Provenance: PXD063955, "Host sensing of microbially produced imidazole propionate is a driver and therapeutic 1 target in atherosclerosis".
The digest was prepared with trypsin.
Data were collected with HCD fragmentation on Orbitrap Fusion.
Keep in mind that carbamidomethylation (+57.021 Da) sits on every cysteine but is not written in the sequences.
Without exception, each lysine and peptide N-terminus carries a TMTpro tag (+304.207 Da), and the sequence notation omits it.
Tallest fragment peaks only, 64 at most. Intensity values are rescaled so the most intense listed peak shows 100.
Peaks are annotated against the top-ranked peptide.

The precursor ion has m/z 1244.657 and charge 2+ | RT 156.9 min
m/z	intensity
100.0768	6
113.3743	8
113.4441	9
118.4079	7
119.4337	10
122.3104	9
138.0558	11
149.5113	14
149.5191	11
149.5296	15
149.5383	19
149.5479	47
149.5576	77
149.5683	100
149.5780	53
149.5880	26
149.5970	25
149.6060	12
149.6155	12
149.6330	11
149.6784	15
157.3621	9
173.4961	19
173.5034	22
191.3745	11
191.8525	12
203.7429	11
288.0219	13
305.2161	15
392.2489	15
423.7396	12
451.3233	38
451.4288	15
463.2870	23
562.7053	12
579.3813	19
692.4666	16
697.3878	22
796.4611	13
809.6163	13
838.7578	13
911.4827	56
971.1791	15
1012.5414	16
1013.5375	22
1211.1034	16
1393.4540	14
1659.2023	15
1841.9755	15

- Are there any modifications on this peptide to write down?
  No, there is none to report.

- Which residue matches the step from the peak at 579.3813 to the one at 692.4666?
  It works out to 113.0853, which fits leucine or isoleucine (L/I) (residue mass 113.0841).

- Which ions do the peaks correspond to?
  * 451.3233 = y(1) +K
* 579.3813 = y(2) +Q
* 692.4666 = y(3) +L
* 392.2489 = b(1) +S
* 463.2870 = b(2) +A
* 697.3878 = b(4) +FS
* 796.4611 = b(5) +V
* 911.4827 = b(6) +D
* 1012.5414 = b(7) +T
* 305.2161 = cleaved tag

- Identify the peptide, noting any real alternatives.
  SAFSVDTPEQCQAALQK - very high, 99%

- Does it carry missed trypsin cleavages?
  No missed sites.

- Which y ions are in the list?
  y1, y2 and y3.

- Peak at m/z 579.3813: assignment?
  Identity of m/z 579.3813: y(2) - the last 2 residues (QK), charge 1+.

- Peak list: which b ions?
  b1, b2, b4, b5, b6 and b7.